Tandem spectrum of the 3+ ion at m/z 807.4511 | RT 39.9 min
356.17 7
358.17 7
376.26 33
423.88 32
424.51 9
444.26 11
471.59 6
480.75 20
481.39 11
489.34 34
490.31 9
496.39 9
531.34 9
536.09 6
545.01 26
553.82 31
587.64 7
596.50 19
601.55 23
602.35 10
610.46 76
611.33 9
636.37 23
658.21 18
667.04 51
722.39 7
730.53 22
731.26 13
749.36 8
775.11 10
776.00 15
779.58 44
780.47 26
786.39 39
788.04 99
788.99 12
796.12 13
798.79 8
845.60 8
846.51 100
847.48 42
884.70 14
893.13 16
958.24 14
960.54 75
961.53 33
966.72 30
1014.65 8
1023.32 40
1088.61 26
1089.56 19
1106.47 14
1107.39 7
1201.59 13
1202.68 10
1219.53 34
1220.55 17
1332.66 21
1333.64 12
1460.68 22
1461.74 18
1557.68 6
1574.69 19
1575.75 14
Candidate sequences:
1. [+229.1629]-TISAQNM[+15.9949]DILQNPLM[+15.9949]IK[+229.1629] (99%)
Modifications: a TMT 6/10/11-plex tag on the N-terminus, oxidation on M7, oxidation on M15 and a TMT 6/10/11-plex tag on K17
Molecular formula: C99[13C]8H184N24[15N]2O32S2
Matched intensity: 77%
Source protein: Alpha-N-acetylgalactosaminidase (NAGA, P17050)
Location: 288-304
Taxon: Homo sapiens
Precursor neutral mass: 2419.331 Da
Ions assigned: {"y1": 376.26, "y2": 489.34, "y3": 636.37, "y4": 749.36, "y5": 846.51, "y5^2": 423.88, "y6": 960.54, "y6^2": 480.75, "y7": 1088.61, "b2": 444.26, "b3": 531.34, "b5": 730.53, "b7^2": 496.39, "b8": 1106.47, "b8^2": 553.82, "b9": 1219.53, "b9^2": 610.46, "b10": 1332.66, "b10^2": 667.04, "b11": 1460.68, "b12": 1574.69, "b12^2": 788.04, "b14^2": 893.13, "b15^2": 966.72, "b16^2": 1023.32, "y1-18": 358.17, "b12-17": 1557.68, "y7^2 or b8-18^2": 545.01, "y8^2 or b9-18^2": 601.55, "y9^2 or b10-18^2": 658.21, "b9-18 or y8": 1201.59, "y2 iso1": 490.31, "y5 iso1": 847.48, "y6 iso1": 961.53, "y7 iso1": 1089.56, "b8 iso1": 1107.39, "b9 iso1": 1220.55, "b10 iso1": 1333.64, "b11 iso1": 1461.74, "b12 iso1": 1575.75}

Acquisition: The biological source of the sample is Homo sapiens. Protease: trypsin. Recorded with CID fragmentation (instrument: Orbitrap Fusion Lumos). MS2 resolution: low (0.5 m/z tolerance).